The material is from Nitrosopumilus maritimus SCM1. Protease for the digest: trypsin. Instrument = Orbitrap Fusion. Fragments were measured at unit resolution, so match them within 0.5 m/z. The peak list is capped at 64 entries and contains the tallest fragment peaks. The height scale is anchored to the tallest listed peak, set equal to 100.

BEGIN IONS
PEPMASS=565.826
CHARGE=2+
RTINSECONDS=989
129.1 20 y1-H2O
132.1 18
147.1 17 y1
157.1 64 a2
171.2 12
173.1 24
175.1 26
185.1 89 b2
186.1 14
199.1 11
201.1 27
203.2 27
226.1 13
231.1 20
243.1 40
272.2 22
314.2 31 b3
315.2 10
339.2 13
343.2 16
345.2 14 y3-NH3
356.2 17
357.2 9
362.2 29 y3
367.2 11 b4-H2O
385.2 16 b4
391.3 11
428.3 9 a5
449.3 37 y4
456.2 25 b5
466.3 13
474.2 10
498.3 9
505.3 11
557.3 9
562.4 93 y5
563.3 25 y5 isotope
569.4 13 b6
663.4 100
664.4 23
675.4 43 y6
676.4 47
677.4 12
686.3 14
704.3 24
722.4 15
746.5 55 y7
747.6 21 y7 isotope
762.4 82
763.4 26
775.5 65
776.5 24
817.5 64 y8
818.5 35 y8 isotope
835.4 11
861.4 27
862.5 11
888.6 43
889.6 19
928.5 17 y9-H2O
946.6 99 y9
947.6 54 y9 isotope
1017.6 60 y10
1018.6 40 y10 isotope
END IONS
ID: IAEAALLSSQK 0.99
Elemental formula: C49H87N13O17
Intensity explained: 51%
Cleavages seen: 9 of 10
Protein: Oxidoreductase domain protein (Nmar_0247, A9A315)
Residues: 292-302
Precursor neutral mass: 1129.637 Da
Stretches of unproven order: S9-Q10